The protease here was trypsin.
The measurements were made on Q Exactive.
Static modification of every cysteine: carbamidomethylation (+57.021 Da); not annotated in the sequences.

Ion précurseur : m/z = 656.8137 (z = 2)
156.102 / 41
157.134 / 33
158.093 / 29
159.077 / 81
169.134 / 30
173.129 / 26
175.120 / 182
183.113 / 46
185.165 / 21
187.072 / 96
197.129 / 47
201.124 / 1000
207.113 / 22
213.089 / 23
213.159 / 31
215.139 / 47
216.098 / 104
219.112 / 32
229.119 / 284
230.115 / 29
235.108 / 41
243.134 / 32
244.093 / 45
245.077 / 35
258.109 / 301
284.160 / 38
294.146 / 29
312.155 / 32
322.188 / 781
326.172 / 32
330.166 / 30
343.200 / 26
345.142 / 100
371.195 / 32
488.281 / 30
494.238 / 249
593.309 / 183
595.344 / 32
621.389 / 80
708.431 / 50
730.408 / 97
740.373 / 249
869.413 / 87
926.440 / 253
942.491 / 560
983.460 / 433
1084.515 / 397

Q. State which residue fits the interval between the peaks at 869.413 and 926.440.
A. Between the peaks lies a gap of 57.027, matching glycine (G), for which the residue mass is 57.021.

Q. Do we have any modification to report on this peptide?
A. None.

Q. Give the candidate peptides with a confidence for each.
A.
#1 DITGGEFVGDFR, probability 99%

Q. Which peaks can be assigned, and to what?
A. 201.124: a2 | 322.188: y2 | 983.460: y9 | 1084.515: y10 | 229.119: b2 | 926.440: y8 | 740.373: y6 | 494.238: y4 | 593.309: y5 | 175.120: y1 | 216.098: internal TGG | 345.142: internal TGGE | 187.072: internal GE | 869.413: y7 | 159.077: internal TG | 197.129: internal IT-H2O | 215.139: internal IT | 244.093: internal GGE | 312.155: b3-H2O | 330.166: b3 | 158.093: y1-NH3

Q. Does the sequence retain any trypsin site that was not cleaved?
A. Zero missed sites.

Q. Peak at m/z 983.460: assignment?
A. The signal at m/z 983.460 corresponds to y9, namely the last 9 residues (GGEFVGDFR), charge 1+.

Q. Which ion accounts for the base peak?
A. Identity of m/z 201.124: a2 - the first 2 residues (DI), charge 1+, minus CO.

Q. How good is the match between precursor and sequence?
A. Calculated m/z: 656.8120; error: +2.5 ppm.